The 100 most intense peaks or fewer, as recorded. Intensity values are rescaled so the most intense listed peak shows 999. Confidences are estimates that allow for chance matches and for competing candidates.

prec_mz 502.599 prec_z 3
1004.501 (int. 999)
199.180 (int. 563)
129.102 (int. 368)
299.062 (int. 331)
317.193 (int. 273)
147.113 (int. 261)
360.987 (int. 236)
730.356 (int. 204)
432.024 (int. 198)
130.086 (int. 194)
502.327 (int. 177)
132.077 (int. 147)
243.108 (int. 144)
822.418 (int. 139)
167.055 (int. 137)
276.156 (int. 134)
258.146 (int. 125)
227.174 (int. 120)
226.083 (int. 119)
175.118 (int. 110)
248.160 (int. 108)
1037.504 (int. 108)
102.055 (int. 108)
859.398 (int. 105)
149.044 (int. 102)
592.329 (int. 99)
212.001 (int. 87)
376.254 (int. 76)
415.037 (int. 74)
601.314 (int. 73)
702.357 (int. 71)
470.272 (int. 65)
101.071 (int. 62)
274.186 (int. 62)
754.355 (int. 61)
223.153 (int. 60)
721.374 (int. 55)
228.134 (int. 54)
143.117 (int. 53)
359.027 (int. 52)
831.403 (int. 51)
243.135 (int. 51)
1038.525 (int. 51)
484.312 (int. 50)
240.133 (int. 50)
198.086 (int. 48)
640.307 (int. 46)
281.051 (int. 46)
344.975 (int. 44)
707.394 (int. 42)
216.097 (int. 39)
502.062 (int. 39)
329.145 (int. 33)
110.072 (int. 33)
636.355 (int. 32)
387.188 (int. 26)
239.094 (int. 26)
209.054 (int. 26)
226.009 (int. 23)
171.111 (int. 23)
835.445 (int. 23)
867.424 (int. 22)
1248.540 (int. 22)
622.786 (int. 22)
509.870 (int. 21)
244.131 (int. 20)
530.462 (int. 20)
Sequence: LLNQSQTETDKTK
Reliability: 0.99
Formula: C62H108N18O25
Theoretical neutral mass: 1504.7733 Da
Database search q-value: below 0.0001
Protein's organism: Bacillus subtilis
Neutral mass: 1504.775 Da
Stretches of unproven order: N3-Q4, S5-Q6, T9-D10
What each peak is: 101.071 is Q immonium, 102.055 is E immonium, 129.102 is y1-H2O, 130.086 is y1-NH3, 147.113 is y1, 199.180 is a2, 227.174 is b2, 248.160 is y2, 376.254 is y3, 592.329 is y5, 640.307 is y11++, 721.374 is y6, 822.418 is y7, 1037.504 is y9

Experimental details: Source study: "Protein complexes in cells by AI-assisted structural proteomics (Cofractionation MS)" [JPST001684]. The origin of the sample is Bacillus subtilis subsp. subtilis str. 168. Conditions of this sample: strain: 168. Digestion of the proteins employed trypsin. Instrument for these spectra: Q Exactive.